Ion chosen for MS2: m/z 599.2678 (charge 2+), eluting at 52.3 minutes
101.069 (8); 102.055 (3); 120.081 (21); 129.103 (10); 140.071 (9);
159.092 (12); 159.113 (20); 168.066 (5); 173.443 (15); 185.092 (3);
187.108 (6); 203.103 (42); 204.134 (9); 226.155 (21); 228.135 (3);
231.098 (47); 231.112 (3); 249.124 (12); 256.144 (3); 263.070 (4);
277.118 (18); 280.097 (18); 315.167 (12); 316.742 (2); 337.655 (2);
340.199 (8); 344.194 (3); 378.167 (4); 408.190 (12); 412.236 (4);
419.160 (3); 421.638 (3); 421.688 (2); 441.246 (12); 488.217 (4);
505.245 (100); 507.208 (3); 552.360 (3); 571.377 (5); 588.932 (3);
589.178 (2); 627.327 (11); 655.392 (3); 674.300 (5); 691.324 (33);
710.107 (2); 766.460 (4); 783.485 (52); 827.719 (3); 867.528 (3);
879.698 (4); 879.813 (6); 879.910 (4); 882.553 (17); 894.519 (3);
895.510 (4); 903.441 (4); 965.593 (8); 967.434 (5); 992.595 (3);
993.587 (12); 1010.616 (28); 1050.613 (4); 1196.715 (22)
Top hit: TEFEWPKNM(ox)
Estimated probability: 0.99
PTMs: oxidation on M9; Calculated mass: 1196.5172 Da; Protein match: Ribosome quality control complex subunit NEMF (NEMF, O60524); Location: 61-69; Taxon: Homo sapiens; Observed mass: 1196.521 Da
Peak identities: 102.055 -> imm. E | 120.081 -> imm. F | 159.092 -> imm. W | 203.103 -> a2 | 226.155 -> PK internal | 231.098 -> b2 | 249.124 -> EF-CO internal | 263.070 -> y2-NH3 | 277.118 -> EF internal | 280.097 -> y2 | 337.655 -> y5-NH3(2+) | 340.199 -> PKN internal | 344.194 -> y3-CH4SO | 378.167 -> b3 | 408.190 -> y3 | 412.236 -> WPK internal | 441.246 -> y4-CH4SO | 488.217 -> y4-NH3 | 505.245 -> y4 | 507.208 -> b4 | 627.327 -> y5-CH4SO | 674.300 -> y5-NH3 | 691.324 -> y5 | 903.441 -> y7-CH4SO | 967.434 -> y7
Likely interfering peptide: SVQVPRNLVGK (2+, m/z 598.86): 187.108 -> b2 | 204.134 -> y2 | 315.167 -> b3 | 783.485 -> y7 | 882.553 -> y8 | 894.519 -> b8 | 993.587 -> b9 | 1010.616 -> y9 | 1050.613 -> b10

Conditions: This sample is of Homo sapiens origin. These peptides were analyzed without prior protease digestion. What were the spectra measured on? Orbitrap Fusion.